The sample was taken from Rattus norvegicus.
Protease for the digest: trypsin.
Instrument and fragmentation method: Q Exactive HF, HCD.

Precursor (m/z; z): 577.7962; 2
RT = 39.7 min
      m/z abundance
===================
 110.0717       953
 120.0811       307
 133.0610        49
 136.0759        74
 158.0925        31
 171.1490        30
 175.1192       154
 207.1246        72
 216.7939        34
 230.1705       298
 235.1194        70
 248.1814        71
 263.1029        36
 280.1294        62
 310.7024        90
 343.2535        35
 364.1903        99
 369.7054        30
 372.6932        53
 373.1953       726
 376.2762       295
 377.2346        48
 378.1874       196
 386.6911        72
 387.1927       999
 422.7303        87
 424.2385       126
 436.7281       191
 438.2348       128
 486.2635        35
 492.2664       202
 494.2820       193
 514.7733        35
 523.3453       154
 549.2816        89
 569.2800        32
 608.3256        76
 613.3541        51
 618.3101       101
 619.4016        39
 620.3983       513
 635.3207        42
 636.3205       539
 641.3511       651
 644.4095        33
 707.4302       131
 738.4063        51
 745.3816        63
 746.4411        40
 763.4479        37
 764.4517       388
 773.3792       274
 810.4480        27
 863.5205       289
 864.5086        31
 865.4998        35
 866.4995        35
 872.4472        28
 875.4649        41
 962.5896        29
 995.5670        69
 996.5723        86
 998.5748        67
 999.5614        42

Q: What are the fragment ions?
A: 133.0610 [y(1) +N]; 280.1294 [y(2) +F]; 494.2820 [b(2) +[+229.1629]-TY]; 641.3511 [b(3) +F]; 738.4063 [b(4) +P]; 875.4649 [b(5) +H]; 438.2348 [b(5) 2+]; 263.1029 [y(2)-NH3]; 613.3541 [a(3)]; 569.2800 [parent-NH3 2+]; 110.0717 [imm H]; 120.0811 [imm F]; 136.0759 [imm Y]; 230.1705 [cleaved tag]

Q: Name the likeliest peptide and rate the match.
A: [+229.1629]-TYFPHFN 0.95

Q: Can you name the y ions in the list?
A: y1 and y2.

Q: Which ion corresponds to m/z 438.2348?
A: The signal at m/z 438.2348 is annotated b(5) 2+: the first 5 residues (TYFPH), charge 2+.

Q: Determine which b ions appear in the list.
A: b2, b3, b4 and b5.

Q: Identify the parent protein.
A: Hemoglobin alpha, adult chain 3 (Hba-a1, A0A0A0MP82), residues 44 to 50 (not unique: other genes encoding it, 1).